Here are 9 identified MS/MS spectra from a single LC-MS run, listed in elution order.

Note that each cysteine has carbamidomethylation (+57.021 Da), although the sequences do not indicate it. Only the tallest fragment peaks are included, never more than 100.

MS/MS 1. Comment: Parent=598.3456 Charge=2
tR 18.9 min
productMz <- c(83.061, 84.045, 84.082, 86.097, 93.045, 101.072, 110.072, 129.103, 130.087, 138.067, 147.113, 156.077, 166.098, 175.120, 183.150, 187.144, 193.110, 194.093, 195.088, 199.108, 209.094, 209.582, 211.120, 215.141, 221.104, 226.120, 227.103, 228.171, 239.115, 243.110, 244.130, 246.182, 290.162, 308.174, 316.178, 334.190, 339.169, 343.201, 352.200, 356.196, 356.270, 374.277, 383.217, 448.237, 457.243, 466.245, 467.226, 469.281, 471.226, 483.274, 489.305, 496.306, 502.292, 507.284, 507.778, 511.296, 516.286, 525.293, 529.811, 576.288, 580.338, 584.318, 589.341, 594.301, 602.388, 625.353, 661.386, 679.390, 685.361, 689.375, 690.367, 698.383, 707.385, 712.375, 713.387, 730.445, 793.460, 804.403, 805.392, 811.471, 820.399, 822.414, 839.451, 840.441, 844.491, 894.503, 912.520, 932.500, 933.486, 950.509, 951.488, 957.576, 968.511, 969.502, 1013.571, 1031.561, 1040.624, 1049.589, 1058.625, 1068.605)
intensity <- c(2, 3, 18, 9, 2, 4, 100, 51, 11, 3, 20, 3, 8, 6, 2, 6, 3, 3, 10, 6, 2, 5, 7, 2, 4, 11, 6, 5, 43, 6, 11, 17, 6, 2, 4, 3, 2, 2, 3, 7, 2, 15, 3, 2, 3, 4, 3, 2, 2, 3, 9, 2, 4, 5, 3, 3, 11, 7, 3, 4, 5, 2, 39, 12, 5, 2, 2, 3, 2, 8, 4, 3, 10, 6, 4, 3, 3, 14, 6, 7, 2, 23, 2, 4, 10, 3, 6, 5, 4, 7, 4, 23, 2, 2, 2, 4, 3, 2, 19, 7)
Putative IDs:
* HTLNQIDKVK (99%)
Monoisotopic mass: 1194.6721 Da; Explained intensity: 75%
Ions assigned:
H immonium 110.072
y1-18 129.103
b2 239.115
parent-18^2+ 589.341
y8 957.576
b7 822.414
y1 147.113
y9 1058.625
K-17 immonium 84.082
y2 246.182
y3 374.277
b7-18 804.403
b5 594.301
b9-18^2+ 516.286
y1-17 130.087
internal-DK 244.130
y7 844.491
b6 707.385
y4 489.305
L/I immonium 86.097
b6-18 689.375
internal-LNQ 356.196
a2 211.120
b8 950.509
b9^2+ 525.293
internal-TL-28 187.144
b7-17 805.392
internal-NQ 243.110
b8-18 932.500
y5 602.388
y2-18 228.171
b9-18 1031.561
b4 466.245
b2-18 221.104
b8-17 933.486
Q immonium 101.072
b5-18 576.288
b3 352.200
a6 679.390
y6 730.445
internal-TLNQ 457.243
y9^2+ 529.811
Q-17 immonium 84.045
b3-18 334.190
internal-DKV 343.201
internal-TL 215.141
b4-18 448.237
internal-LNQI 469.281

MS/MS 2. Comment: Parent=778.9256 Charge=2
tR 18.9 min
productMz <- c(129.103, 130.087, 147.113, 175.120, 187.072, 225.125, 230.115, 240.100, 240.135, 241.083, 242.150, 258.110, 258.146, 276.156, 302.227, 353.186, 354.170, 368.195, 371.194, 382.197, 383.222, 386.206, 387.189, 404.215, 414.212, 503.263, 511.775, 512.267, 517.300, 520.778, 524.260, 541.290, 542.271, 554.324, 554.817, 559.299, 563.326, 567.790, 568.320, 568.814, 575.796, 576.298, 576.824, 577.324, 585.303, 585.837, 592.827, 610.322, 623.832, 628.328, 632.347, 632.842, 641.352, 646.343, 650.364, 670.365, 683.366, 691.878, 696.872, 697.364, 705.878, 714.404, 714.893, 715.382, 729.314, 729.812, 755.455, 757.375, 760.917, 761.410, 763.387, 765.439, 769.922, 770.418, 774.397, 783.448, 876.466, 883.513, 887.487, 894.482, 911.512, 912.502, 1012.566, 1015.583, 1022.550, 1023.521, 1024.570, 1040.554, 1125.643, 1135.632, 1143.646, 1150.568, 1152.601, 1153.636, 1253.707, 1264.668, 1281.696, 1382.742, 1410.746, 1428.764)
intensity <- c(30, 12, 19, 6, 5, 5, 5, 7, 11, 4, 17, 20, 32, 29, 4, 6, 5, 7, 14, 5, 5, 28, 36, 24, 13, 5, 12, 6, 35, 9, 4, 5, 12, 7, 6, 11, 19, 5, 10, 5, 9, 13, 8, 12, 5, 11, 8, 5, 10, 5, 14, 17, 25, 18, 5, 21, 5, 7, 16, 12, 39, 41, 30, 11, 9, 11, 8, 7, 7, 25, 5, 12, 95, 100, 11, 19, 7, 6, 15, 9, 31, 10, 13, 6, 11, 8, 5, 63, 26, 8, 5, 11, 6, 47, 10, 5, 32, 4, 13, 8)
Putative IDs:
* EGARQKLQELQEK (99%)
Monoisotopic mass: 1555.8318 Da; Explained intensity: 77%
Ions assigned:
parent-17^2+ 770.418
parent-18^2+ 769.922
b9 1040.554
b10 1153.636
y12^2+ 714.404
b12^2+ 705.878
y3-17 387.189
y4 517.300
y2-18 258.146
b11 1281.696
b8 911.512
y1-18 129.103
y2 276.156
y3-18 386.206
a10 1125.643
b11^2+ 641.352
y3 404.215
b6 670.365
b3 258.110
b7 783.448
y1 147.113
y5 646.343
internal-LQ 242.150
b11-17^2+ 632.842
b12-18^2+ 696.872
y7 887.487
internal-LQE 371.194
b11-18^2+ 632.347
b4 414.212
b12 1410.746
y1-17 130.087
b12-17^2+ 697.364
b10^2+ 577.324
b7-18 765.439
b9-18^2+ 511.775
b5 542.271
b9-18 1022.550
y6 774.397
a11 1253.707
b10-18^2+ 568.320
b8-17 894.482
b9^2+ 520.778
b9-17 1023.521
a7 755.455
b10-18 1135.632
y6-17 757.375
b3-18 240.100
y8 1015.583
internal-LQE-18 353.186
a8 883.513
b9-17^2+ 512.267
b11-17 1264.668
y9 1143.646
a3 230.115
b10-17^2+ 568.814
y5-18 628.328
b2 187.072
b7-18^2+ 383.222
b5-18 524.260
a12 1382.742

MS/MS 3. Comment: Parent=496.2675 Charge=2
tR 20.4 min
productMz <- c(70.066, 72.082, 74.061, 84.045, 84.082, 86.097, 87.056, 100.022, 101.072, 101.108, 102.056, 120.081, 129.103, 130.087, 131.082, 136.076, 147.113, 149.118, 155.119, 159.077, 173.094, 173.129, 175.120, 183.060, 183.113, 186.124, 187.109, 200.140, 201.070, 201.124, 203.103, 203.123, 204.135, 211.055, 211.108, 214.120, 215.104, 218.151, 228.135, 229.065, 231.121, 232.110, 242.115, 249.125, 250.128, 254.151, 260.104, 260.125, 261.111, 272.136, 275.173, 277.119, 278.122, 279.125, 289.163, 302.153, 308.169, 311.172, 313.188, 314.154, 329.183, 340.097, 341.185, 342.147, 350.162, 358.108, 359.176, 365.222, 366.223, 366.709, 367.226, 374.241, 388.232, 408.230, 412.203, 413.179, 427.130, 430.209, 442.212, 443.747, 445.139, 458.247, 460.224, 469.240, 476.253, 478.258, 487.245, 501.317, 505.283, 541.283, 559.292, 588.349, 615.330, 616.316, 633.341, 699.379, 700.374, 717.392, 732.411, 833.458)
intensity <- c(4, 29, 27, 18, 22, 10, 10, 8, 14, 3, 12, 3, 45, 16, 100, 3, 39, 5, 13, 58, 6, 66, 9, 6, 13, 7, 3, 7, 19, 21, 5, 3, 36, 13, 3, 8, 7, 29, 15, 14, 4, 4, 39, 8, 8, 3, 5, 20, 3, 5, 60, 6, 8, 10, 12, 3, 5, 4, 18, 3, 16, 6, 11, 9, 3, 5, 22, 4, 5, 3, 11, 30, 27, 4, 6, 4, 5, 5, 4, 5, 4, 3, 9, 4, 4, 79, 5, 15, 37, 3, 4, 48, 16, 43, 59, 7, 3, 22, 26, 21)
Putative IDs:
* SATVQMVAGK (99%)
Monoisotopic mass: 990.5168 Da; Explained intensity: 62%
Ions assigned:
a2 131.082
internal-TV-28 173.129
y3 275.173
y6 633.341
b2 159.077
y1-18 129.103
y6-17 616.316
b3-18 242.115
y1 147.113
y5 505.283
y2 204.135
y4 374.241
V immonium 72.082
T immonium 74.061
y7 732.411
K-17 immonium 84.082
internal-VQM 359.176
y8 833.458
internal-TV 201.124
b3 260.125
Q-17 immonium 84.045
internal-TVQ 329.183
y1-17 130.087
internal-VQ 228.135
Q immonium 101.072
internal-TV-18 183.113
b4-18 341.185
internal-TVQM 460.224
internal-VQ-28 200.140
y2-18 186.124
internal-AT 173.094
y9-18^2+ 443.747
internal-TVQ-18 311.172
b5-18 469.240
y8-18^2+ 408.230
internal-VQMV 458.247
y7^2+ 366.709
K immonium 101.108
y2-17 187.109
internal-MVA 302.153

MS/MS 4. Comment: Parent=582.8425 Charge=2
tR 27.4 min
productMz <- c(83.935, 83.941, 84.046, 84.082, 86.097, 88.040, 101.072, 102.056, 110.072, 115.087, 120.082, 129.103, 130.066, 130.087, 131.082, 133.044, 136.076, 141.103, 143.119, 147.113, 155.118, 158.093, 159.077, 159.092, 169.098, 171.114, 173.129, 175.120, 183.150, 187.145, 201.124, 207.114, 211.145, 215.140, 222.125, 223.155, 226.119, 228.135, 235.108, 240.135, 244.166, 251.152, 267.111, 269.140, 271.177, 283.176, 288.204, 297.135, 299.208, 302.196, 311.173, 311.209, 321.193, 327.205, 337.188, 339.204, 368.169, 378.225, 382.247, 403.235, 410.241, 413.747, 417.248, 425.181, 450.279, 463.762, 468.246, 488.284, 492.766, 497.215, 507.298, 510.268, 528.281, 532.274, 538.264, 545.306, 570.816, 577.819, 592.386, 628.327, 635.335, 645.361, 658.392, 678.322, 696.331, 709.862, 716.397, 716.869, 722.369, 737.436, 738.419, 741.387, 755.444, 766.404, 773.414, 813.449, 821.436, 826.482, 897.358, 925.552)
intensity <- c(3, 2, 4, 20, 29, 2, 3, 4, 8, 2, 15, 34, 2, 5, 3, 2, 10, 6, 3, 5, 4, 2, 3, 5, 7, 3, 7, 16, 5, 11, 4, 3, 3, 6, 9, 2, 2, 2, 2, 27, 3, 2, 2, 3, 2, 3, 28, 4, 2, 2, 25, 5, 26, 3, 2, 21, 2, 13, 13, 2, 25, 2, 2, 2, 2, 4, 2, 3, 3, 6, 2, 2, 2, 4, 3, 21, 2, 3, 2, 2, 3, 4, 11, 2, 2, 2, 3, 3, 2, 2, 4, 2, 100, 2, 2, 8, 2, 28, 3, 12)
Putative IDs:
* (pyro)-QKVAPLGAELR (99%)
Monoisotopic mass: 1163.6663 Da; Explained intensity: 64%
Ions assigned:
y7 755.444
L/I immonium 86.097
y2 288.204
y8 826.482
b2 240.135
b3-18 321.193
b4 410.241
b3 339.204
y5 545.306
K-17 immonium 84.082
y1 175.120
y7^2+ 378.225
a4 382.247
y9 925.552
y6 658.392
b2-18 222.125
internal-AP 169.098
internal-AP-28 141.103
internal-PL-28 183.150
a3 311.209
a1 84.046
E immonium 102.056
y7-17 738.419
Q immonium 101.072
internal-VA 171.114
internal-VA-28 143.119
y4 488.284
internal-PL 211.145
y7-18 737.436
internal-KVA 299.208
y8^2+ 413.747
internal-PLGAE 468.246
y3 417.248
y2-17 271.177
y1-17 158.093
b5 507.298
y5-17 528.281

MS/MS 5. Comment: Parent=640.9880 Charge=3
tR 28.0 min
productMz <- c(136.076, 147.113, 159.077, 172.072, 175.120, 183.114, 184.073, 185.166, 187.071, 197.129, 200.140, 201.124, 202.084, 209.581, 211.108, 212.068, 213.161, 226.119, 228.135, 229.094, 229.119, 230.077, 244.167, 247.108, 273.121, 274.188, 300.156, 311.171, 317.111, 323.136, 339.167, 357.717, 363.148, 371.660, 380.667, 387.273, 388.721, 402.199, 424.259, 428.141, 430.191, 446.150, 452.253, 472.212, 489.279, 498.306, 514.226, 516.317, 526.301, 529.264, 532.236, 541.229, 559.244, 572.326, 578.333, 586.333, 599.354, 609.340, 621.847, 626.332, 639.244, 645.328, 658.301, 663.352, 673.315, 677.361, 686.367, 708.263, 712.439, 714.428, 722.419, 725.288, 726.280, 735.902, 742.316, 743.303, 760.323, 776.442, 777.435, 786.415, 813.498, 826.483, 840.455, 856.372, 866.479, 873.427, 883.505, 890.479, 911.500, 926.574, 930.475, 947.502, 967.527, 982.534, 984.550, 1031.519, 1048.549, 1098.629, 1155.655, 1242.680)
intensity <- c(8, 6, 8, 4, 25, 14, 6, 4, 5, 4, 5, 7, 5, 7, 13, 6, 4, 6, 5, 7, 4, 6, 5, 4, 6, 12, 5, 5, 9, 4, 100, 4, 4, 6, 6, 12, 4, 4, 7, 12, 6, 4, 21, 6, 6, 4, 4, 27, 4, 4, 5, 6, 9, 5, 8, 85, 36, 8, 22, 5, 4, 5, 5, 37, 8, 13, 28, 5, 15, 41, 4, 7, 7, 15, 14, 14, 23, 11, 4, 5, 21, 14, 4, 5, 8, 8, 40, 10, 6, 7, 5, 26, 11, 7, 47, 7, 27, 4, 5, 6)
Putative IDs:
* NNKDSNSLTGNIM(ox)EIVR (99%)
Monoisotopic mass: 1919.9371 Da; Explained intensity: 40%
Ions assigned:
y9-64 984.550
y8-64 883.505
y5 663.352
y5-64 599.354
y9 1048.549
y4 516.317
y8 947.502
y1 175.120
b7 760.323
y6-64 712.439
b7-18 742.316
y7-64 826.483
b7-17 743.303
y2 274.188
y3 387.273
y6 776.442
y7 890.479
b5 559.244
internal-DSN 317.111
y9-17 1031.519
b2 229.094
b4 472.212
b7^2+ 380.667
internal-TGN 273.121
b7-18^2+ 371.660
b2-17 212.068
y8-17 930.475
y4-18 498.306
y6^2+ 388.721
internal-SNSL 402.199

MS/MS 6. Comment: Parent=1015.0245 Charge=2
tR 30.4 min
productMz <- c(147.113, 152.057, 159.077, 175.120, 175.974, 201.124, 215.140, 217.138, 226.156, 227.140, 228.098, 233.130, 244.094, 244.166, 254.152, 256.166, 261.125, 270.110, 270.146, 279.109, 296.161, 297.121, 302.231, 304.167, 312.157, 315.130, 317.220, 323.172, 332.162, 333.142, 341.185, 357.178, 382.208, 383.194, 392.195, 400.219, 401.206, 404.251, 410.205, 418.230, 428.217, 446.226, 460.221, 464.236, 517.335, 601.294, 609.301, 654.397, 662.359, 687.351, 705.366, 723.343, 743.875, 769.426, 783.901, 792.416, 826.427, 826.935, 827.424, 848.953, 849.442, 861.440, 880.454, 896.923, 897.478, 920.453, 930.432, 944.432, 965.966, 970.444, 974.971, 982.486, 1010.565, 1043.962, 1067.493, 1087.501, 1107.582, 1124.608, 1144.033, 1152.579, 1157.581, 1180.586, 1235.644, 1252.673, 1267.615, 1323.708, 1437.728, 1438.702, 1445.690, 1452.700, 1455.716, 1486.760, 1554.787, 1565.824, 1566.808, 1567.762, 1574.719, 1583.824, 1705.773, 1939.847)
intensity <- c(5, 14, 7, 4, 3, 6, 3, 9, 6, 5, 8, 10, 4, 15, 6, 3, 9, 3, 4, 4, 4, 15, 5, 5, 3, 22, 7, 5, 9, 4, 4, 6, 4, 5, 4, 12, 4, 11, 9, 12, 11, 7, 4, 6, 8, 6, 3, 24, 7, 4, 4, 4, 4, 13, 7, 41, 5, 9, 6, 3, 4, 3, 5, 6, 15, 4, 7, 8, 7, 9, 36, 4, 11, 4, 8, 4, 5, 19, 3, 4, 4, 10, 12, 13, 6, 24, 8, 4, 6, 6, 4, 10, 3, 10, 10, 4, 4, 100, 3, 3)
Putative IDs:
* ASSSLPYAQNLQDHLSGLK (99%)
Monoisotopic mass: 2028.0276 Da; Explained intensity: 56%
Ions assigned:
y14 1583.824
y14^2+ 792.416
y6 654.397
y12 1323.708
b4-18 315.130
y10 1124.608
y8 897.478
y11 1252.673
y7 769.426
a5 418.230
y11-17 1235.644
b5-18 428.217
y4 404.251
y9 1010.565
internal-PY-28 233.130
y14-17 1566.808
y14-18 1565.824
y13 1486.760
internal-PY 261.125
internal-PYA 332.162
y5 517.335
b3-18 228.098
b2 159.077
y12^2+ 662.359
b5 446.226
y14-17^2+ 783.901
y3 317.220
internal-SL 201.124
internal-LQD 357.178
y1 147.113
y10-17 1107.582
y8-17 880.454
b4 333.142
internal-PYAQNL 687.351
internal-PYAQ 460.221
internal-QD 244.094
y15^2+ 848.953

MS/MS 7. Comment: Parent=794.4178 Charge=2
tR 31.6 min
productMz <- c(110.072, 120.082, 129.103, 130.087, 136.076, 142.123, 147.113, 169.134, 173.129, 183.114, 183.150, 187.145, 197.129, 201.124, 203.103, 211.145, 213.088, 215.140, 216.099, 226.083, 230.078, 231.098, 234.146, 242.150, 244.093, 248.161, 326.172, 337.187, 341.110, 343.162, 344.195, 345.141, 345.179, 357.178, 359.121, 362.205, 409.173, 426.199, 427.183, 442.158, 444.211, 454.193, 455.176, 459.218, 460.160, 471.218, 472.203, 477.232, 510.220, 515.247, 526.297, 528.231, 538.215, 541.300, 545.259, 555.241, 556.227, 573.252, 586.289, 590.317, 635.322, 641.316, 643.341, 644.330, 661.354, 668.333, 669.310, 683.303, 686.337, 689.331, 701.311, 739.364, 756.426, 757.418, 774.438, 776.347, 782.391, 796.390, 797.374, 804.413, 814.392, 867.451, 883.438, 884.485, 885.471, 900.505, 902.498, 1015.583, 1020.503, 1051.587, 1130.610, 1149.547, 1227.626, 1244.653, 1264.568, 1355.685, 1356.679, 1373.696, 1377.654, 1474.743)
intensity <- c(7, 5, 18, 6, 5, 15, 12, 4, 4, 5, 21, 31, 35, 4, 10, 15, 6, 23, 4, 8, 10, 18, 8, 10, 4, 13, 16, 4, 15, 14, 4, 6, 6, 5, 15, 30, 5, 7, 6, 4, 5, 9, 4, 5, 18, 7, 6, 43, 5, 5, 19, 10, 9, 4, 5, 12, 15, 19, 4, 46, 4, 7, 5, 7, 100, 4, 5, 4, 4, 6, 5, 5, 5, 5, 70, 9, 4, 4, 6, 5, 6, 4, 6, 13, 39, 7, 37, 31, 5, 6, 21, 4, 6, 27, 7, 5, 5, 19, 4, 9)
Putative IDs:
* ITENDLQIALDNTK (99%)
Monoisotopic mass: 1586.8152 Da; Explained intensity: 75%
Ions assigned:
y6 661.354
y7 774.438
y5 590.317
y4 477.232
y8-17 885.471
y8 902.498
b2-18 197.129
y9 1015.583
a2 187.145
y3 362.205
y11 1244.653
b2 215.140
y10 1130.610
b5 573.252
y12 1373.696
y1-18 129.103
internal-TE 231.098
b3-18 326.172
b5-17 556.227
internal-END-18 341.110
internal-END 359.121
internal-NDL 343.162
y8-18 884.485
y2 248.161
b5-18 555.241
y1 147.113
internal-LQ 242.150
internal-TE-28 203.103
internal-ND 230.078
y13 1474.743
internal-EN-18 226.083
y6-17 644.330
y1-17 130.087
y3-17 345.179
internal-TE-18 213.088
internal-TEN 345.141
b7-17 797.374
y11-17 1227.626
b7 814.392
internal-ENDL 472.203
y12-17 1356.679
internal-DLQ 357.178
y7-17 757.418
internal-LDNT 444.211
y12-18 1355.685
y6-18 643.341
a5 545.259
y4-18 459.218
y7-18 756.426
b6-17 669.310
b7-18 796.390
b6 686.337
b6-18 668.333
internal-NT 216.099
internal-EN 244.093
y3-18 344.195

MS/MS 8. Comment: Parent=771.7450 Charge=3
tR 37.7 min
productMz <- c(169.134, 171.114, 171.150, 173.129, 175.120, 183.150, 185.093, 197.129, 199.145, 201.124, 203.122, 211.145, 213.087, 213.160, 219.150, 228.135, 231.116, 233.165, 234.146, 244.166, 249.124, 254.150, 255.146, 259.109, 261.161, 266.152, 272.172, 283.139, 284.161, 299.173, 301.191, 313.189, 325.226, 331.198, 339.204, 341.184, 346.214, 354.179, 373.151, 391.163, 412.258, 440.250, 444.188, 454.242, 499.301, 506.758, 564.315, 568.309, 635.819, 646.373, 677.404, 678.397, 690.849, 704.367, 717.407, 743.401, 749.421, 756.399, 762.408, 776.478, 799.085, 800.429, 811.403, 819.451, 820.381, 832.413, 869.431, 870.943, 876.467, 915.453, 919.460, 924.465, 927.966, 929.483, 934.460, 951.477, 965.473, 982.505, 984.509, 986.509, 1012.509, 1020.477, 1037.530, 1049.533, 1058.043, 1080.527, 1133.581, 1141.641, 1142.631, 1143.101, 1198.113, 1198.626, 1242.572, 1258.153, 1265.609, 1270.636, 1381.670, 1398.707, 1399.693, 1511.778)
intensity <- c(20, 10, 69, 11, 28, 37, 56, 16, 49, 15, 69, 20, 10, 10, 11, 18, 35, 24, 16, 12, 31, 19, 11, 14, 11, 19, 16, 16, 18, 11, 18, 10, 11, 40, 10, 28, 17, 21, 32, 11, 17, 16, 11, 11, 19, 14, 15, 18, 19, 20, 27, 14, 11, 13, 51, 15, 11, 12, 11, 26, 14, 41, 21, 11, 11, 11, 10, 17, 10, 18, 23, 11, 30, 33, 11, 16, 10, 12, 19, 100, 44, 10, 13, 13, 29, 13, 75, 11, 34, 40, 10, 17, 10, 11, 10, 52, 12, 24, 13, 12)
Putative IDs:
* VVFLNTQLQHFGPDAFGGLPR (99%)
Monoisotopic mass: 2312.2066 Da; Explained intensity: 37%
Ions assigned:
y10 986.509
y11 1133.581
a2 171.150
y12 1270.636
y7 717.407
b2 199.145
y9 929.483
y17^2+ 927.966
y19^2+ 1058.043
y1 175.120
y13 1398.707
y17-17^2+ 919.460
y6 646.373
y12^2+ 635.819
y5 499.301
y18^2+ 984.509
internal-GGL 228.135
b3 346.214
y16^2+ 870.943
y2 272.172
y19-17^2+ 1049.533
y13-17 1381.670
y14 1511.778
y14^2+ 756.399
y2-17 255.146
internal-DAFG 391.163
y13-18^2+ 690.849

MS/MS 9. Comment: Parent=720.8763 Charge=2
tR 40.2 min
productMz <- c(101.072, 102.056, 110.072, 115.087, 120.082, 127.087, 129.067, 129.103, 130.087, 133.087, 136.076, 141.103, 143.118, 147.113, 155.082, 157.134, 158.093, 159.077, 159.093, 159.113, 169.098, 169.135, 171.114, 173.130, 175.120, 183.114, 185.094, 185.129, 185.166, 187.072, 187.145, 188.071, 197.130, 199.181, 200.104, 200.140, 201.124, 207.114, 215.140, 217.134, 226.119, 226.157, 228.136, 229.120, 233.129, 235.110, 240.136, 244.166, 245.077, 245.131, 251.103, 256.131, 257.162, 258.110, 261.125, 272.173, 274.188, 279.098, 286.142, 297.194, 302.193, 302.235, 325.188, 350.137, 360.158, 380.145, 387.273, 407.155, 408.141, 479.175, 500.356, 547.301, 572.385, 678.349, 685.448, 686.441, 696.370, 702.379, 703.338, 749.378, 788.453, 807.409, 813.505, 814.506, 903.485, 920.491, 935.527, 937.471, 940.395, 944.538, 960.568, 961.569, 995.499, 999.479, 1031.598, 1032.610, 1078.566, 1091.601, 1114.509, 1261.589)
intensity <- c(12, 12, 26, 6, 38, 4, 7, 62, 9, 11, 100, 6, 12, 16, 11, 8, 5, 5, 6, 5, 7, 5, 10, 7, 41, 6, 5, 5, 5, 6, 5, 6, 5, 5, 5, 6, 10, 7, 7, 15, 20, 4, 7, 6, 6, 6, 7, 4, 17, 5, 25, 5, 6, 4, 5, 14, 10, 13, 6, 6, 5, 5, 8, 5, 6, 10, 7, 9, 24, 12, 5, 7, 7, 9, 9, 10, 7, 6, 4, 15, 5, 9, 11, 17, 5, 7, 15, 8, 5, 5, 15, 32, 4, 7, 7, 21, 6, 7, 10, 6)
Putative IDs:
* DYAGVFTDAGLALK (99%)
Monoisotopic mass: 1439.7296 Da; Explained intensity: 30%
Ions assigned:
Y immonium 136.076
y1-18 129.103
F immonium 120.082
a2 251.103
y1 147.113
y9 935.527
b2 279.098
y1-17 130.087
b4 407.155
y6 572.385
internal-AGV 228.136
y11 1091.601
b3 350.137
b9 940.395
y8 788.453

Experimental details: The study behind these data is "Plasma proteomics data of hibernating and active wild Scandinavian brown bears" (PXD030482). The material is from Ursus arctos arctos. Plasma proteomics of wild subadult Scandinavian brown bears sampled during hibernation (winter) and in the active state (summer). Paired winter and summer samples from the same bears allow identification of proteins linked to hibernation physiology. EDTA plasma denatured with deoxycholate, reduced, alkylated, 50K MWCO filtration, permeate trypsin digested, StageTip desalted; nanoLC (C18, 60 min gradient) Q Exactive HF, data-dependent top-20 HCD, positive mode. The protein sample was treated with trypsin for digestion. Instrument used: Q Exactive HF. Fragmentation used: HCD.